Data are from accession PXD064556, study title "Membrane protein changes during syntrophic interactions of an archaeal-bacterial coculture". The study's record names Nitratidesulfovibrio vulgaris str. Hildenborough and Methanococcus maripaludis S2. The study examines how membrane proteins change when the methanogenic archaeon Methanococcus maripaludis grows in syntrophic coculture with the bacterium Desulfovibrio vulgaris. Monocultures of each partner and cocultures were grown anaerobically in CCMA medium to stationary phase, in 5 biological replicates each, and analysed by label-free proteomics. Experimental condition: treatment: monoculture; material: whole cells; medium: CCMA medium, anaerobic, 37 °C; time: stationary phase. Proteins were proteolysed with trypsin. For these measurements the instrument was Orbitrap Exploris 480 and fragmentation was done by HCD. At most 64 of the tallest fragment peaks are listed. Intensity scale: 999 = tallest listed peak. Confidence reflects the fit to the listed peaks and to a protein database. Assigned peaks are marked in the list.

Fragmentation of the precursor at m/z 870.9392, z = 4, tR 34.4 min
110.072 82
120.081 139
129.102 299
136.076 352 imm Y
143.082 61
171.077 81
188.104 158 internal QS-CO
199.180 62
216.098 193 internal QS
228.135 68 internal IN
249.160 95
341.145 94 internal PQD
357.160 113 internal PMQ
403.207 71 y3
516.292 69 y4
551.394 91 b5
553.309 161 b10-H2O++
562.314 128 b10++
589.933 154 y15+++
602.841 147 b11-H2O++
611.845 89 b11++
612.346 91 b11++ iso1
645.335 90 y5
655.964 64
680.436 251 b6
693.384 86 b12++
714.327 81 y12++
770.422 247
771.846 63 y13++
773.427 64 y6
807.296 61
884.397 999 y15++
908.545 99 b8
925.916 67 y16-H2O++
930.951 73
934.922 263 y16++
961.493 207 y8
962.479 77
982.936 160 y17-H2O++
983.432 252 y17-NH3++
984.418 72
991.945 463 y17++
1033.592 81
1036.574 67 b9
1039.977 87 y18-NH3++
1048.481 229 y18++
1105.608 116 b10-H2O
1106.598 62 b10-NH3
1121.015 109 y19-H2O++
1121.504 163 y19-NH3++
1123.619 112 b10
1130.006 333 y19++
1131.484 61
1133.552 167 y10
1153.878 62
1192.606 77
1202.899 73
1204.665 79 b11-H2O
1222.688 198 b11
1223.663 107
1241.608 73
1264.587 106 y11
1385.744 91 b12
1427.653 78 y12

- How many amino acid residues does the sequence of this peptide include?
  Peptide length = 30 residues.

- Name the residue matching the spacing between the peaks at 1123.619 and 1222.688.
  The spacing comes out at 99.069. That corresponds to valine (V), residue mass 99.068.

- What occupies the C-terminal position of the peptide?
  R (arginine).

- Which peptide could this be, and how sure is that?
  KPVLLEPMQSVYINTPQDYMGDGMKEINNR
Certainty: 99%
Competing matches: none found

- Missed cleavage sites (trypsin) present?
  Missed cleavages: 1; C-terminal to K25.

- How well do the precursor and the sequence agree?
  m/z calculated: 870.9295. Resulting error: +11.2 ppm.

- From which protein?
  Elongation factor 2 (fusA, Q6LXI2, Methanococcus maripaludis), residues 625 to 654.

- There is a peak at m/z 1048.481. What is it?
  You are looking at y18++ at m/z 1048.481, which corresponds to the last 18 residues (INTPQDYMGDGMKEINNR), charge 2+.